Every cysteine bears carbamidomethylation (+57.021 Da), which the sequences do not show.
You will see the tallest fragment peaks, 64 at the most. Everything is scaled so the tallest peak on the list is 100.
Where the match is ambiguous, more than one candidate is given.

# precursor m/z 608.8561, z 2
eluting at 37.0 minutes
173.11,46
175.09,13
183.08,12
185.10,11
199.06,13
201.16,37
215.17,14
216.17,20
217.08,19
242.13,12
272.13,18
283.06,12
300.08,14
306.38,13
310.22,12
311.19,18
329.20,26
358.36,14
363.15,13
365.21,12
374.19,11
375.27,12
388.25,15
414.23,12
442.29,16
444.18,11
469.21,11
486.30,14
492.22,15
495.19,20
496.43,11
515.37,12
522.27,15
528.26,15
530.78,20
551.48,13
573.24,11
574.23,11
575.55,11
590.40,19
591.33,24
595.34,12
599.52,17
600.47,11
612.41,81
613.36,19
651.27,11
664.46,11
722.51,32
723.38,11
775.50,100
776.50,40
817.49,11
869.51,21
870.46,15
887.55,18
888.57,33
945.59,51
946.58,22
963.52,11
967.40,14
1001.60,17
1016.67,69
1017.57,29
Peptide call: SLAGIYPLINR
Match probability: 99%
Mods: none; Molecular formula: C56H93N15O15; Precursor error: +0.1 ppm; Cleavages seen: 7 of 10; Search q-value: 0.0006
Assigned peaks: y6 at 775.50, y5 at 612.41, y9 at 1016.67, y8 at 945.59, a2 at 173.11, y6 isotope at 776.50, b2 at 201.16, y7 at 888.57, y9 isotope at 1017.57, b4 at 329.20, y8 isotope at 946.58, y5 isotope at 613.36, b3 or y2-NH3 at 272.13, b4-H2O at 311.19, b5 at 442.29, y6²⁺ at 388.25, y1 at 175.09, y4 at 515.37, b2-H2O at 183.08

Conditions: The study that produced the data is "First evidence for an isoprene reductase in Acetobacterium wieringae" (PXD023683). Conditions of this sample: organism: enrichment culture (Acetobacterium wieringae and Comamonas sp.); material: cells; medium: H2/bicarbonate minimal medium; treatment: isoprene; time: 10 days. Enzyme used for proteolysis: trypsin. Peptides were fragmented with HCD and the spectra were recorded on Orbitrap Fusion Lumos. Fragment m/z values are accurate only to about 0.5.